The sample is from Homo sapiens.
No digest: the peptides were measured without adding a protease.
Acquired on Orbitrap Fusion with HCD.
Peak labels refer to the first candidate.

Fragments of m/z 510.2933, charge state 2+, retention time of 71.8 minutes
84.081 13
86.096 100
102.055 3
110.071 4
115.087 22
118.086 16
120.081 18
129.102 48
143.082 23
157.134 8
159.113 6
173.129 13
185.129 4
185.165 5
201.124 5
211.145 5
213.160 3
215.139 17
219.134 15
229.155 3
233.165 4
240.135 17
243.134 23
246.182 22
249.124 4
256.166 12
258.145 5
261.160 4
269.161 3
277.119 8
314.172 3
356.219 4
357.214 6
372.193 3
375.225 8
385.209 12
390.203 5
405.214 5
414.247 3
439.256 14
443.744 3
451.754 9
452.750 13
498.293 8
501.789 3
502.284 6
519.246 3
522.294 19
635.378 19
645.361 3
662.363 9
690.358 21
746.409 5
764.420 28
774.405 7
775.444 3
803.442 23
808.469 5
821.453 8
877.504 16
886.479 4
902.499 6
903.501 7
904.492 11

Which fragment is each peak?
[(118.086, "y1"), (246.182, "y2"), (375.225, "y3"), (522.294, "y4"), (635.378, "y5"), (764.420, "y6"), (877.504, "y7"), (439.256, "y7 2+"), (143.082, "b2"), (256.166, "b3"), (385.209, "b4"), (498.293, "b5"), (645.361, "b6"), (774.405, "b7"), (902.499, "b8"), (451.754, "b8 2+"), (229.155, "y2-NH3"), (357.214, "y3-H2O"), (746.409, "y6-H2O"), (115.087, "a2"), (157.134, "internal AI-CO"), (185.129, "internal AI"), (215.139, "internal IE-CO"), (233.165, "internal IF-CO"), (243.134, "internal IE"), (249.124, "internal FE-CO"), (261.160, "internal IF"), (277.119, "internal FE"), (314.172, "internal AIE"), (356.219, "internal IEI"), (372.193, "internal EIF-H2O"), (390.203, "internal EIF"), (405.214, "internal FEK"), (519.246, "internal EIFE"), (84.081, "imm(K-NH3)"), (86.096, "imm(L/I)"), (102.055, "imm(E)"), (120.081, "imm(F)"), (903.501, "b8 iso1")]

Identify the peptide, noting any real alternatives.
AAIEIFEKV (confidence 0.99)
Looks chimeric with: SLGRFEITV (2+), giving b2 201.124, y2 219.134, b3 258.145, b4 414.247, b6 690.358, b7 803.442, y7 821.453, b8 904.492